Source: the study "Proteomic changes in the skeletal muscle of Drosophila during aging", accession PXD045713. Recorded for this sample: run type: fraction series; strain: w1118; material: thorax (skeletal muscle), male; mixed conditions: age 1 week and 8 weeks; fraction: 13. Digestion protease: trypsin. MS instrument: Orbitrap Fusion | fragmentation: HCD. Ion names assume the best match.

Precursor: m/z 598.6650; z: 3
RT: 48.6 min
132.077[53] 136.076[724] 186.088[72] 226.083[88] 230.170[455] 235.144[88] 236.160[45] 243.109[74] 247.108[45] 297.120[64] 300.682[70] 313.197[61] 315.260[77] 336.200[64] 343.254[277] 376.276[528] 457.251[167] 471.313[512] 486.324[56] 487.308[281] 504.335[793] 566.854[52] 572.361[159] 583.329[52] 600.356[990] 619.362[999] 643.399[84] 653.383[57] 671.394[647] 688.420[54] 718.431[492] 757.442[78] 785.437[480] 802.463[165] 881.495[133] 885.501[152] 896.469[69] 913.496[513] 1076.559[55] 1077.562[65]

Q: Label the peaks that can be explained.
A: 376.28 y_1, 504.34 y_2, 619.36 y_3, 718.43 y_4, 881.50 y_5, 343.25 b_1, 471.31 b_2, 600.36 b_3, 671.39 b_4, 785.44 b_5, 913.50 b_6, 1076.56 b_7, 486.32 y_2-H2O, 487.31 y_2-NH3, 583.33 b_3-NH3, 653.38 b_4-H2O, 896.47 b_6-NH3, 315.26 a_1, 572.36 a_3, 643.40 a_4, 757.44 a_5, 885.50 a_6, 186.09 internal-AN, 243.11 internal-NQ, 136.08 immonium Y, 230.17 whole tag, 1077.56 b_7 M+1

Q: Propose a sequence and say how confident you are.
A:
1) (tmt)-LQEANQYVDQK(tmt) (0.99)

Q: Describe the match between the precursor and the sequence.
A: The computed m/z is 598.6648; the error is therefore +0.4 ppm.

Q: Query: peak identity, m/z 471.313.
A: The annotation at m/z 471.313 is b_2, which stands for the first 2 residues (LQ), charge 1+.

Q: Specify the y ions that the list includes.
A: y1, y2, y3, y4 and y5.